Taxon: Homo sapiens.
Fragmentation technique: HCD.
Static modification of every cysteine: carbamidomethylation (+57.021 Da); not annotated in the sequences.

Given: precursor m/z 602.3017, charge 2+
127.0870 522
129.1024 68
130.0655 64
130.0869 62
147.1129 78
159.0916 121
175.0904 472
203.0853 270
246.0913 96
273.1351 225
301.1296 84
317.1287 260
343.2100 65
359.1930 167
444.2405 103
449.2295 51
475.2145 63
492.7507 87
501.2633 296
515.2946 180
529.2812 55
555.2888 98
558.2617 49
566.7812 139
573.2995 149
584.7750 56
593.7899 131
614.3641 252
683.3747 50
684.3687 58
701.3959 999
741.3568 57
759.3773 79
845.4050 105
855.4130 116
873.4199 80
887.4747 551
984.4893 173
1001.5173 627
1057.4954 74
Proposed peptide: AMNWSVRPDK - near certain
Modifications: none
Calculated mass: 1202.5866 Da
Matched intensity: 79%
Backbone bonds with an ion: 8 of 9
From protein: DDB1- and CUL4-associated factor 7 (DCAF7, P61962)
Taxon: Homo sapiens
Stretches of unproven order: P8-D9
Fragment assignments: 129.1024: y1-H2O+; 130.0869: y1-NH3+; 147.1129: y1+; 159.0916: immonium W; 175.0904: a2+; 203.0853: b2+; 246.0913: internal MN; 273.1351: internal NW-CO; 301.1296: internal NW; 317.1287: b3+; 343.2100: internal SVR; 359.1930: y3+; 444.2405: y7++; 492.7507: y8-NH3++; 501.2633: y8++; 515.2946: y4+; 566.7812: y9++; 593.7899: p-NH3++; 614.3641: y5+; 684.3687: y6-NH3+; 701.3959: y6+; 845.4050: b7+; 887.4747: y7+; 984.4893: y8-NH3+; 1001.5173: y8+; 1057.4954: b9+